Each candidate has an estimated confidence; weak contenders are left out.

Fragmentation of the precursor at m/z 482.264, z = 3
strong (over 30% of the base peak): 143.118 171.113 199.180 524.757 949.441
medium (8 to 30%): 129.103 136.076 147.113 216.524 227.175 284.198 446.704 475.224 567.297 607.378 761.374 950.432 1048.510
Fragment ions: 147.113 y1 +K, 567.297 y4 +C(cam)FL, 761.374 y6 +GH, 949.441 y8 +GM, 475.224 y8^2, 1048.510 y9 +V, 524.757 y9^2, 227.175 b2 +LL, 284.198 b3 +G, 129.103 y1-18, 199.180 a2, 143.118 int. LG-28, 171.113 int. LG
Hits:
- LLGLVGMGHC(cam)FLK | almost certain
Mods: carbamidomethylation on C10 | Cleavages seen: 7 of 12 | Observed mass: 1443.770 Da

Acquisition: Conditions of this sample: organism: biofilm bacterial community (Sphingomonas, Caulobacter, Acidovorax); material: biofilm scraped from pool wall; setting: storage pool for radioactive materials in a nuclear facility. The peptides come from proteins digested with trypsin. Instrument = Q Exactive HF.